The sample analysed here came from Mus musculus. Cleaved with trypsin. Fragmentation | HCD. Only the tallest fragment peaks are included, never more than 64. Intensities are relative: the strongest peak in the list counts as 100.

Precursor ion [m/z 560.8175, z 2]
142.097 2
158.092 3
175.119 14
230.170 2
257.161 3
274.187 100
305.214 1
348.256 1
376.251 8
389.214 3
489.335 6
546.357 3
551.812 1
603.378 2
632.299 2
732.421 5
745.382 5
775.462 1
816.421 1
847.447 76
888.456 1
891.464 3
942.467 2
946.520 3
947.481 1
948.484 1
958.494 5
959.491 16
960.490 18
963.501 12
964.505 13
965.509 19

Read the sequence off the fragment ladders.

The precursor ion at m/z 560.8175 carries charge 2+, so its neutral mass is 1119.620 Da.

y ladder as read from the C-terminus, with water plus a proton (19.018) as the base:
y1 175.119: +156.101 = R
y2 274.187: +99.068 = V
y3 389.214: +115.027 = D
y 632.299: +243.085 = a gap consistent with D + Q, or E + N, or G + W
y 745.382: +113.083 = L/I
What remains between the final y ion and the whole peptide (MH+)? 375.25 = A with the terminal +304.21

Reading the b ions from the N-terminus, with a proton (1.007) as the start:
b1 376.251: +375.244 = A with the terminal +304.21
b2 489.335: +113.084 = L/I
b3 546.357: +57.022 = G
b4 603.378: +57.021 = G
b5 732.421: +129.043 = E
b6 847.447: +115.026 = D
b7 946.520: +99.073 = V
From the last b ion to the whole peptide (MH+ - H2O): 156.10 = R

The peptide comes out as [+304.2071]-ALGGEDVR, calculated mass 1119.621 Da. These steps cannot tell L from I.

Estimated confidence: 99%
Ion assignments: 158.092 is y1-NH3; 175.119 is y1; 257.161 is y2-NH3; 274.187 is y2; 305.214 is whole tag; 348.256 is a1; 376.251 is b1; 389.214 is y3; 489.335 is b2; 546.357 is b3; 551.812 is p-H2O^2+; 603.378 is b4; 632.299 is y6; 732.421 is b5; 745.382 is y7; 847.447 is b6; 946.520 is b7